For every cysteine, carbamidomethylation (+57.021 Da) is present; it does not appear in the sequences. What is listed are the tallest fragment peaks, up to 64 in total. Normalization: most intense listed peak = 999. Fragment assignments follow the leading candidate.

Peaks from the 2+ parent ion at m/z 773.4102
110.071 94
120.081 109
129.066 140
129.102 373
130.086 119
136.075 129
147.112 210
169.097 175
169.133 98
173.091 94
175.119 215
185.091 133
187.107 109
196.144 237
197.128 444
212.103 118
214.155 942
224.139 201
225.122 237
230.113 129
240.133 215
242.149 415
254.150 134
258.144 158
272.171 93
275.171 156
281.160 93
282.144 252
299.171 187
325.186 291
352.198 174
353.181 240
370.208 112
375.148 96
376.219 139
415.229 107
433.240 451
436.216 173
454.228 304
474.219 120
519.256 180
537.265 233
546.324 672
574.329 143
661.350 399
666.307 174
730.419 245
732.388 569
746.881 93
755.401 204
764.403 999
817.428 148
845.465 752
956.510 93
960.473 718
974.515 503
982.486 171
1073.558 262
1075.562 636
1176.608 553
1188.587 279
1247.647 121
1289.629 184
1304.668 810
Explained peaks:
147.112,y1 +K
275.171,y2 +Q
376.219,y3 +T
433.240,y4 +G
546.324,y5 +L
661.350,y6 +D
732.388,y7 +A
845.465,y8 +L
974.515,y9 +E
1075.562,y10 +T
1176.608,y11 +T
1247.647,y12 +A
1304.668,y13 +G
242.149,b2 +QL
299.171,b3 +G
370.208,b4 +A
129.102,y1-H2O
130.086,y1-NH3
258.144,y2-NH3
415.229,y4-H2O
956.510,y9-H2O
224.139,b2-H2O
225.122,b2-NH3
281.160,b3-H2O
282.144,b3-NH3
352.198,b4-H2O
353.181,b4-NH3
454.228,b5-NH3
982.486,b10-H2O
214.155,a2
764.403,p-H2O++
129.066,GA internal
173.091,AT internal
212.103,TQ-H2O internal
230.113,TQ internal
Hits:
* QLGATTELADLGTQK, probability 99%
Modified residues: none
Elemental formula: C65H112N18O25
Calculated monoisotopic mass: 1544.8046 Da
Error: +0.8 ppm
Backbone bonds with an ion: 13 of 14
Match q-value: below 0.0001
Species: Nasonia vitripennis
Neutral mass: 1544.806 Da
Likely co-fragmented peptide: VSATDIDDGVNSVVR (2+, m/z 773.88): y1 175.119, b2 187.107, b5 474.219, y5 574.329, y7 730.419, y9 960.473, y10 1073.558, y11 1188.587, y12 1289.629

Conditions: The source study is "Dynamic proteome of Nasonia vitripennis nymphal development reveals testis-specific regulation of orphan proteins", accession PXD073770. The sample analysed here came from Nasonia vitripennis. The enzyme used for digestion was trypsin. The mass spectrometer was Q Exactive HF.